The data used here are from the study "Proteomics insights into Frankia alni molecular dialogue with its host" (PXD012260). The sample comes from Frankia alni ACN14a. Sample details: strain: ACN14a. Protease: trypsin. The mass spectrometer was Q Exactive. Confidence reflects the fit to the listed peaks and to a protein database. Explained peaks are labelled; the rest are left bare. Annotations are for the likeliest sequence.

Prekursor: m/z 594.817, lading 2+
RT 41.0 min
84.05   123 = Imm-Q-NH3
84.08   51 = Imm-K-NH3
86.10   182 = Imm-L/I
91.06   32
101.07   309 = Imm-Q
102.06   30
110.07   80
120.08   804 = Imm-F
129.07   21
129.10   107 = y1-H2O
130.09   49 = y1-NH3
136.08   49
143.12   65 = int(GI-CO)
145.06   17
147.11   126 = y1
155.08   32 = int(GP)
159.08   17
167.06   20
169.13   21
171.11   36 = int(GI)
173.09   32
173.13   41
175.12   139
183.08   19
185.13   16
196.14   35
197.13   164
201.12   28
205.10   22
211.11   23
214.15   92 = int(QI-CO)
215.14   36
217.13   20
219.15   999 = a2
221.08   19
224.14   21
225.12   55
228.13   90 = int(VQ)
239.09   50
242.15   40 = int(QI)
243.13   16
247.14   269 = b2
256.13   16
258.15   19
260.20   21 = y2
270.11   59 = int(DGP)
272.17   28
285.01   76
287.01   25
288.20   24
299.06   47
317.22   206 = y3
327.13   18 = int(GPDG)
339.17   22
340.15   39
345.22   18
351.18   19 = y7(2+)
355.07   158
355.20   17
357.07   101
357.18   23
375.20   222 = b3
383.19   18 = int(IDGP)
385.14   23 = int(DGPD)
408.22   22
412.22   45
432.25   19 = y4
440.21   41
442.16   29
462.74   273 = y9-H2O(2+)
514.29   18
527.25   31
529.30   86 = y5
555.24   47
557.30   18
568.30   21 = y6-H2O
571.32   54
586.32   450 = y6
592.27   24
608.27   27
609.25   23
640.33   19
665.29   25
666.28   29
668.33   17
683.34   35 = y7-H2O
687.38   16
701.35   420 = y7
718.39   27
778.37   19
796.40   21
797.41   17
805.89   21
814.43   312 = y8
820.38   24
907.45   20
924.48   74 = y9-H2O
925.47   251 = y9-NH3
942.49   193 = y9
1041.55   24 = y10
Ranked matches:
- FVQIDGPDGIK (prob. 0.99)
Modifications: none
Share of listed intensity explained: 73%
Measured neutral mass: 1187.619 Da
Order taken from the database: none